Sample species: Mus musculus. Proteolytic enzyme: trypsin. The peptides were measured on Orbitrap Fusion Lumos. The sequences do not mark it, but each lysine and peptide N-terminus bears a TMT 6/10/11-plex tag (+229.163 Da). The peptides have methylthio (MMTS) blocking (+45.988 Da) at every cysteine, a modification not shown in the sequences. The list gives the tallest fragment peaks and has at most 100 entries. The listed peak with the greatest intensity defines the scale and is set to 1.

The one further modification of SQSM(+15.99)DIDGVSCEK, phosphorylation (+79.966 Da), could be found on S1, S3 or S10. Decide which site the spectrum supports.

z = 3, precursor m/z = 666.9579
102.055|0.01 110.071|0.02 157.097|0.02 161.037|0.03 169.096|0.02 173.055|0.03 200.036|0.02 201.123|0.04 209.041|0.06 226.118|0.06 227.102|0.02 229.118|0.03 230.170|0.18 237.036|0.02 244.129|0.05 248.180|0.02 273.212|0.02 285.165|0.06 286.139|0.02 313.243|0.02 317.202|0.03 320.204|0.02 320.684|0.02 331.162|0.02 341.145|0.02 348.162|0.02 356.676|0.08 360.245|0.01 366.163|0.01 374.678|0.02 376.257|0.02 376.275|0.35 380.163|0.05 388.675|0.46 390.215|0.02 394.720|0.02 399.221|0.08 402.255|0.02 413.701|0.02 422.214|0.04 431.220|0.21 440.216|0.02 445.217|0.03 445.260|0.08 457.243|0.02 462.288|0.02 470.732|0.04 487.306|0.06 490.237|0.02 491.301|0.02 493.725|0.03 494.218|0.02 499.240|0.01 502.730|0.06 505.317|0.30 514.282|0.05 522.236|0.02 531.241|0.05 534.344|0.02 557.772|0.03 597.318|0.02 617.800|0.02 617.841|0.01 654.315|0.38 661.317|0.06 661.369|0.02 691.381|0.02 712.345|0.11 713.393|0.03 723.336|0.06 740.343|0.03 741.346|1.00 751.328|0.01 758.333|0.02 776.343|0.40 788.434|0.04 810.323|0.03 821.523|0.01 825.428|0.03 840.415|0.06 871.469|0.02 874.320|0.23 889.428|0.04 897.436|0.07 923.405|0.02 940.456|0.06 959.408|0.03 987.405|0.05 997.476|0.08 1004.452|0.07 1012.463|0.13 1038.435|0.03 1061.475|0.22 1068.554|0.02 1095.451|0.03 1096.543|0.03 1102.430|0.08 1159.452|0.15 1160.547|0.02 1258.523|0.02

The ion evidence from b1 at 317.202 and b2 at 445.260 matches a modified S3 and not a modification on S1. Supporting ion data: y4 at 741.346, b5 at 874.320 and b8 at 1159.452. Fit: S3, not S10. The site is S3, and the peptide is written SQS(+79.97)M(+15.99)DIDGVSCEK.

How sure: 99%
Matched peaks: 102.055 (immonium E); 157.097 (internal-GV); 173.055 (internal-DG); 201.123 (internal-DI-28); 209.041 (internal-SC-28); 226.118 (internal-GVS-18); 229.118 (internal-DI); 230.170 (whole tag); 237.036 (internal-SC); 244.129 (internal-GVS); 286.139 (internal-IDG); 317.202 (b1); 376.275 (y1); 440.216 (y6-18^2+); 445.260 (b2); 487.306 (y2-18); 505.317 (y2); 514.282 (b3-98); 654.315 (y3); 661.317 (b4-98); 723.336 (y4-18); 741.346 (y4); 776.343 (b5-98); 810.323 (b5-64); 840.415 (y5); 874.320 (b5); 889.428 (b6-98); 897.436 (y6); 923.405 (b6-64); 959.408 (a6); 987.405 (b6); 1004.452 (b7-98); 1012.463 (y7); 1038.435 (b7-64); 1061.475 (b8-98); 1095.451 (b8-64); 1102.430 (b7); 1159.452 (b8); 1160.547 (b9-98); 1258.523 (b9)